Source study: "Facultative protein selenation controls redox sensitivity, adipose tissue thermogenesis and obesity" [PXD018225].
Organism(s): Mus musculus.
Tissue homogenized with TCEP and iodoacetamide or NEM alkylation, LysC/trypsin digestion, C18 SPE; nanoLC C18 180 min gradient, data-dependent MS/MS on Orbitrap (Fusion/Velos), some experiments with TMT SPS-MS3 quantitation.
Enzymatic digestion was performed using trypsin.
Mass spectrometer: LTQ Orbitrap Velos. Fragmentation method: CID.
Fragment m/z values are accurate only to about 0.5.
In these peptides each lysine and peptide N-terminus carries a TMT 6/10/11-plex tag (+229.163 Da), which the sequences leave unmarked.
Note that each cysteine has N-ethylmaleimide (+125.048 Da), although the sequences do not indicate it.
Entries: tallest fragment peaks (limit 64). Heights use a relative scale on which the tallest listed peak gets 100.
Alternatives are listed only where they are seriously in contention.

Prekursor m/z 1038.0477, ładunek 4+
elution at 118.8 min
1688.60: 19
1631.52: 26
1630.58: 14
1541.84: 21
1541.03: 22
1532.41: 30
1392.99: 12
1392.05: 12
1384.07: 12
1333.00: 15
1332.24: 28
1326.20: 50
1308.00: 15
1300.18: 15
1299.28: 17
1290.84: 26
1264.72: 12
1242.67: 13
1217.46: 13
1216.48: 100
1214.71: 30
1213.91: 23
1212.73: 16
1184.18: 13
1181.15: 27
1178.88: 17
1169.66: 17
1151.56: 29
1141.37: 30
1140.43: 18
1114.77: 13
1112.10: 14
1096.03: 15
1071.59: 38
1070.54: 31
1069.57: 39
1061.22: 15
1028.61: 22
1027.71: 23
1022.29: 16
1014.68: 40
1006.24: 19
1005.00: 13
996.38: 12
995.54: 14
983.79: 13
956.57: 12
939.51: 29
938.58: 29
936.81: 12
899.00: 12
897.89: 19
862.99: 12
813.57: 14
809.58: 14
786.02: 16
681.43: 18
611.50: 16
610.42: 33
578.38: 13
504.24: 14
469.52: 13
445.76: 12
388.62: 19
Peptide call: GPLLAQEMPTVSVLEYALPQRPLQGPEDDRDLSER - 0.99
Mods: only the fixed ones; Elemental formula: C178[13C]4H295N48[15N]O59S; Precursor mass error: +4.9 ppm; Explained intensity: 34%; Bonds covered: 12 of 34; Source protein: Protein PAT1 homolog 1 (Patl1, Q3TC46); Location: 137-171; Organism: Mus musculus; Order not shown by the fragments: G1-L4, P9-V13, Y16-A17, L18-Q20, R21-D28, D29-D31, L32-R35
Matched peaks: 504.24 is y(4) | 445.76 is y(7)++ | 1061.22 is y(18)++ | 786.02 is y(20)+++ | 1242.67 is y(21)++ | 1299.28 is y(22)++ | 1541.03 is y(27)++ | 1027.71 is y(27)+++ | 610.42 is b(4) | 681.43 is b(5) | 809.58 is b(6) | 938.58 is b(7) | 1069.57 is b(8) | 1014.68 is b(17)++ | 1184.18 is b(20)++ | 1630.58 is b(28)++ | 1006.24 is b(17)-H2O++ | 995.54 is y(26)+++ or y(17)-H2O++ | 1071.59 is b(18)++ or y(28)+++ | 611.50 is b(4) isotope | 1070.54 is b(8) isotope